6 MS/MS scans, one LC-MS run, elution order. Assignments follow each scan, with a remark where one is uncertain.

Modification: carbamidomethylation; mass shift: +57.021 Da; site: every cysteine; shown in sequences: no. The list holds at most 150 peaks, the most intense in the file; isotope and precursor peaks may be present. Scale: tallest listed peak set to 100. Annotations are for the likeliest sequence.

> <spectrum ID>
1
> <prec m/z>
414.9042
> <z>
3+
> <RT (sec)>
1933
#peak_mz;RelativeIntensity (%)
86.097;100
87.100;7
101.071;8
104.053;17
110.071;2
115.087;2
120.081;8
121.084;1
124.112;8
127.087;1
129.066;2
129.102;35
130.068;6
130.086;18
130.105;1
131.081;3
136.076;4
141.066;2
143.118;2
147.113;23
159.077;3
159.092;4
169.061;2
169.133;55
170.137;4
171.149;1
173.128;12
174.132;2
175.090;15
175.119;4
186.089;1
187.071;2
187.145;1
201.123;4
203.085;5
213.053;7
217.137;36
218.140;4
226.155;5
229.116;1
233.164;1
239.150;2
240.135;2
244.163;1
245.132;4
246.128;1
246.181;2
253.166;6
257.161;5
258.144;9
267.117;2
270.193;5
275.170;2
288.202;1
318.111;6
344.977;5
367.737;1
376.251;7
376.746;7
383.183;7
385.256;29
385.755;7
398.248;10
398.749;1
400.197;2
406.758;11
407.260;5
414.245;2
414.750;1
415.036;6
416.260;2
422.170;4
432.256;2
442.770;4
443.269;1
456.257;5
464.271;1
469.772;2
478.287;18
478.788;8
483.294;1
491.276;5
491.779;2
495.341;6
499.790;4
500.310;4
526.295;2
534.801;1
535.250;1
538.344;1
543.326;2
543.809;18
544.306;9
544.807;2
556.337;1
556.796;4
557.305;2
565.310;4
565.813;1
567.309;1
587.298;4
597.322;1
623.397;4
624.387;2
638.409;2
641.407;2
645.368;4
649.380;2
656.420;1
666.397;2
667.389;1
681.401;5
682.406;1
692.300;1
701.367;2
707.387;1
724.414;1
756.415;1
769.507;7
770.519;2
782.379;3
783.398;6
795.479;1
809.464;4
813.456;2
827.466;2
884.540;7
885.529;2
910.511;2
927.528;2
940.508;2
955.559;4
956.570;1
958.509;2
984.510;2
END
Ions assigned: nothing assigned
Peptide: no peptide assigned

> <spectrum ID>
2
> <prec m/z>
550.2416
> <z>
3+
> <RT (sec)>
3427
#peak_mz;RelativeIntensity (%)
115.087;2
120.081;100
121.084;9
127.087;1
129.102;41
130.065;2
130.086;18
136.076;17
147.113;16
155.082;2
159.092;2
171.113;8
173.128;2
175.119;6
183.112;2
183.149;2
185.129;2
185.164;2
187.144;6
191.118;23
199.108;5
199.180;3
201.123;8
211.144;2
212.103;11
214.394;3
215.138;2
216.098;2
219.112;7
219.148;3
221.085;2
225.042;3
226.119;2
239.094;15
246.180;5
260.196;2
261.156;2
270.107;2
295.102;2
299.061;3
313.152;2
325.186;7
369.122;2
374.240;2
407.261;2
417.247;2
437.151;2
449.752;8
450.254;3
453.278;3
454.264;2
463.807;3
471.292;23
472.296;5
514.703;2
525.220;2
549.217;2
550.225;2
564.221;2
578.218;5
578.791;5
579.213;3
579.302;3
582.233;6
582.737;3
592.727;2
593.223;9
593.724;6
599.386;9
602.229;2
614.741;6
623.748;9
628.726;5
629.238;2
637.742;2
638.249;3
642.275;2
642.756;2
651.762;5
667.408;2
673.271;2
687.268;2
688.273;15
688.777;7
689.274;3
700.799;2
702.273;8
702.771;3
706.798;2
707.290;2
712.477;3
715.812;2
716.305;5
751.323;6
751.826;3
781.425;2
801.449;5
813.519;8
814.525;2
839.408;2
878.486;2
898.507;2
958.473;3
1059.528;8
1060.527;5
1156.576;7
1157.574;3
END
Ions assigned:
147.11: y1 +K
246.18: y2 +V
592.73: y10++
642.28: y11++ +V
715.81: y12++ +F
751.32: y13++ +A
219.11: b2 +FA
129.10: y1-H2O
130.09: y1-NH3
638.25: y5-NH3
706.80: y12-H2O++
707.29: y12-NH3++
191.12: a2
120.08: F immonium
121.08: F immonium 13C
751.83: y13++ 13C
Peptide: FAFVSPCNANQEVK plus a calcium ion in place of two protons (+37.947 Da), site not determined - uncertain, 40%

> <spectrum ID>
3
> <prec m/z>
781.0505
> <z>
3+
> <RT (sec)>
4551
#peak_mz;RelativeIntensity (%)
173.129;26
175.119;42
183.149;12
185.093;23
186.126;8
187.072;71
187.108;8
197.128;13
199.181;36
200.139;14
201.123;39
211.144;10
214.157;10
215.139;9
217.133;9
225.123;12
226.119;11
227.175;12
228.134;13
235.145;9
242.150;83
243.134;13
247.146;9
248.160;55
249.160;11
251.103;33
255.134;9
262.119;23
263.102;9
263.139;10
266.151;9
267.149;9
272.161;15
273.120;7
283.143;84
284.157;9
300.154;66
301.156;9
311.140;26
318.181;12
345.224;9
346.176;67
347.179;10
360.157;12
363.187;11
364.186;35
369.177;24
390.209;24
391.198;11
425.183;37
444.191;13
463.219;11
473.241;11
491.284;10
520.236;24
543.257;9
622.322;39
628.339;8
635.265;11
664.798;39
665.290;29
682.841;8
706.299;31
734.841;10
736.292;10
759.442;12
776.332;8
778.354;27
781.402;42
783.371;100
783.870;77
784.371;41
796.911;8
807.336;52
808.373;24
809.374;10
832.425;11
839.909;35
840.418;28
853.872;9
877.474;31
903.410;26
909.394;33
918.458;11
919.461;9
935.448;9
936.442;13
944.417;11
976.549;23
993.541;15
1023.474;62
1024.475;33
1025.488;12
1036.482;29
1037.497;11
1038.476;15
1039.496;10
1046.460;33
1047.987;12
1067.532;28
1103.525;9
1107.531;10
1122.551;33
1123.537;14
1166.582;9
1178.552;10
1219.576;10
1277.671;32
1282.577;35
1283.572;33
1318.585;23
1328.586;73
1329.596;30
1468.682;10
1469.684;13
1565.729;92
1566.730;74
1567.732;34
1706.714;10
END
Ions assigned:
248.16: y2 +TK
363.19: y3 +D
491.28: y4 +K
622.32: y5 +M
369.18: y6++ +D
936.44: y8 +QA
1023.47: y9 +S
1122.55: y10 +V
1282.58: y11 +C
1468.68: y13 +SV
734.84: y13++
1565.73: y14 +P
783.37: y14++
839.91: y15++ +L
187.07: b2 +DA
300.15: b3 +I
463.22: b4 +Y
1038.48: b19-H2O++
272.16: a3
346.18: internal-IYS-H2O
364.19: internal-IYS
444.19: internal-PSVC
543.26: internal-PSVCV
301.16: b3 13C
347.18: internal-IYS-H2O 13C
783.87: y14++ 13C
784.37: y14++ 13C2
840.42: y15++ 13C
1024.48: y9 13C
1283.57: y11 13C
1469.68: y13 13C
1566.73: y14 13C
1567.73: y14 13C2
Peptide: DAIYSILPSVCVSQADMKDTK - favoured, 75%

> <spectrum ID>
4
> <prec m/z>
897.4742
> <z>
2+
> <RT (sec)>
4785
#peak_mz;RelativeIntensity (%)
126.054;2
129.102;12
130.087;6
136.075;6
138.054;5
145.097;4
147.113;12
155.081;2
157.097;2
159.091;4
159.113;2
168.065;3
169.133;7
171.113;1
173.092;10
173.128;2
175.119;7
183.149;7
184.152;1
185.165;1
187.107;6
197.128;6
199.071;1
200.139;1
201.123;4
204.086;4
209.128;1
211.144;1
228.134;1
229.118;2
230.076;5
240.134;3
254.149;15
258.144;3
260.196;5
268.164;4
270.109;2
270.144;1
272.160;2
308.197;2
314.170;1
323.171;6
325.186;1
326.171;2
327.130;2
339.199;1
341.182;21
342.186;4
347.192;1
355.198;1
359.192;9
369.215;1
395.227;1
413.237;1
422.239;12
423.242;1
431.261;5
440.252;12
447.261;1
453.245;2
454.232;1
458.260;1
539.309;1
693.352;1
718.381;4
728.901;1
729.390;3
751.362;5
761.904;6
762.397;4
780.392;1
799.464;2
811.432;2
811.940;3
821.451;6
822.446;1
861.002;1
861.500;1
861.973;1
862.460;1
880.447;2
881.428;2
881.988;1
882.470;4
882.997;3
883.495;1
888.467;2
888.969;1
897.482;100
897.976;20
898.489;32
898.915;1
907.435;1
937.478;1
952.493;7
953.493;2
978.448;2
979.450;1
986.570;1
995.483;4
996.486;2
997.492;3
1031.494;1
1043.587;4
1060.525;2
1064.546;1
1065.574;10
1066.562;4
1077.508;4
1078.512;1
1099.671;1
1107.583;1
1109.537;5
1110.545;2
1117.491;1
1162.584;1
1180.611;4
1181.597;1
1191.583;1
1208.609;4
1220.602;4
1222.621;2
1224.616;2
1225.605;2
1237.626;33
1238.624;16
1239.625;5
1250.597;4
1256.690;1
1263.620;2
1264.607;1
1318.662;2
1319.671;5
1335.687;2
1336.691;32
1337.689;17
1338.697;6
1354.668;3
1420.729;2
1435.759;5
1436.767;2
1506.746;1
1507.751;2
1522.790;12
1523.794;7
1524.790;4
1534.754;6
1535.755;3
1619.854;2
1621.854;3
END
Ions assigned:
147.11: y1 +K
260.20: y2 +L
431.26: y4 +GN
799.46: y8
1043.59: y10 +IM
1180.61: y11 +D[Cation:Na]
1237.63: y12 +G
1336.69: y13 +V
1435.76: y14 +V
718.38: y14++
1522.79: y15 +S
761.90: y15++
1621.85: y16 +V
811.43: y16++
173.09: b2 +AT
272.16: b3 +V
359.19: b4 +S
458.26: b5 +V
751.36: b8 +VGD[Cation:Na]
995.48: b10 +IM
1250.60: b13 +GPT
1534.75: b16 +LGN
129.10: y1-H2O
130.09: y1-NH3
1162.58: y11-H2O
1220.60: y12-NH3
1318.66: y13-H2O
1319.67: y13-NH3
155.08: b2-H2O
254.15: b3-H2O
341.18: b4-H2O
440.25: b5-H2O
145.10: a2
888.47: parent-H2O++
157.10: internal-VG
159.11: internal-VS-CO
171.11: internal-LG
173.13: internal-TV-CO
187.11: internal-VS
200.14: internal-NL-CO
201.12: internal-TV
228.13: internal-NL
369.22: internal-GPTL
342.19: b4-H2O 13C
811.94: y16++ 13C
888.97: parent-H2O++ 13C
996.49: b10 13C
1238.62: y12 13C
1239.63: y12 13C2
1337.69: y13 13C
1338.70: y13 13C2
1436.77: y14 13C
1523.79: y15 13C
1524.79: y15 13C2
1535.76: b16 13C
Peptide: ATVSVVGDIMGPTLGNLK with a sodium ion in place of a proton (+21.982 Da) (unlocalised) - probable, 90%

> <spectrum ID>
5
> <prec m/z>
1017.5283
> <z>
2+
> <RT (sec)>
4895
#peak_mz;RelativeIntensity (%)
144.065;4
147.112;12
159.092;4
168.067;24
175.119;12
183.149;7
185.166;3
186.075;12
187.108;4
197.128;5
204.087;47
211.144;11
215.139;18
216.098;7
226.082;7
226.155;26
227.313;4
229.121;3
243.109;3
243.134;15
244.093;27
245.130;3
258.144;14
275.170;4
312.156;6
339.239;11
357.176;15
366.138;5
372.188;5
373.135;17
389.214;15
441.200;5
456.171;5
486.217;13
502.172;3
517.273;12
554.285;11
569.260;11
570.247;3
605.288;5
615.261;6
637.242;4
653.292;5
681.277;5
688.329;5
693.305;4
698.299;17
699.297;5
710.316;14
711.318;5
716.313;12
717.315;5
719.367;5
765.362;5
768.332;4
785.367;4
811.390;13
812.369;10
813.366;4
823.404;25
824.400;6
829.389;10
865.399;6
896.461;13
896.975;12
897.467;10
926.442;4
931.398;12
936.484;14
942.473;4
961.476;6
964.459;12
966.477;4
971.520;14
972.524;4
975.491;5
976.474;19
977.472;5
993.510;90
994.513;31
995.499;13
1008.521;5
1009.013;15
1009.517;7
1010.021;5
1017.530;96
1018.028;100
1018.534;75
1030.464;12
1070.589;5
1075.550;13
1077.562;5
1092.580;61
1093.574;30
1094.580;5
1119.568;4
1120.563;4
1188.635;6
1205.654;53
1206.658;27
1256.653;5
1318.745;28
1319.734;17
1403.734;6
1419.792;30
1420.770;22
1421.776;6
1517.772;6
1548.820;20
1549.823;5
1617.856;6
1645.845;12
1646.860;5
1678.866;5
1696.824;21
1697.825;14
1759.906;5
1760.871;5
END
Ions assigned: nothing assigned
Peptide: unidentified

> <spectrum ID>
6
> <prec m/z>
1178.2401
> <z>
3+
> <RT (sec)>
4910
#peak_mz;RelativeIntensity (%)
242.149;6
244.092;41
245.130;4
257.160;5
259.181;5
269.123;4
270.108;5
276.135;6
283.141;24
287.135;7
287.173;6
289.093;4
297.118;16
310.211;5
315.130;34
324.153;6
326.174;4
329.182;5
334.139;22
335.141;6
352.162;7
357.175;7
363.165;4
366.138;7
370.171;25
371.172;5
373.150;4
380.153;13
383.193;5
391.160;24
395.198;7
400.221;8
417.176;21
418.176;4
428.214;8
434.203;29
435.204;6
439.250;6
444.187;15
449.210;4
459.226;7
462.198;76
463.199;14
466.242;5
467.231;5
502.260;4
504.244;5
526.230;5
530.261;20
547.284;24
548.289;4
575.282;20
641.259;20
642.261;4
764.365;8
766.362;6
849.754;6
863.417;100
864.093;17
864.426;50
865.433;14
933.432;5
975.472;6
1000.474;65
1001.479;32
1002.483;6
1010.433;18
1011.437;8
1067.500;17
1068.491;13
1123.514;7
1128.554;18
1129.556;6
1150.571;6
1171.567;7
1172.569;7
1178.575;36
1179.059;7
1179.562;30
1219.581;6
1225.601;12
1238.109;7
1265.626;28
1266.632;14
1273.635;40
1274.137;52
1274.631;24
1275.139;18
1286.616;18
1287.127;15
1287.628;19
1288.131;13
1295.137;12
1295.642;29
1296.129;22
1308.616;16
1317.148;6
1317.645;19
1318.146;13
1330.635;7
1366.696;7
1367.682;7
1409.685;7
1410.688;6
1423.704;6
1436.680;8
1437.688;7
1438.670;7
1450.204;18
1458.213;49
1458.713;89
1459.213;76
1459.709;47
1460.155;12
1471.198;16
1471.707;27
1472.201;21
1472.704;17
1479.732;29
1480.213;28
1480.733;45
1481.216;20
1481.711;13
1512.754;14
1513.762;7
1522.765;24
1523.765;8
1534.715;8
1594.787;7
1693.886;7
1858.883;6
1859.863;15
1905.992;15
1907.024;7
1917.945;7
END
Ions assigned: nothing assigned
Peptide: no reliable match

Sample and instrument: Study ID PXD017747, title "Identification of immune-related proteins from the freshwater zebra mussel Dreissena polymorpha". organism=Dreissena polymorpha. Enzyme: trypsin. Measurements were performed with Q Exactive HF as the instrument.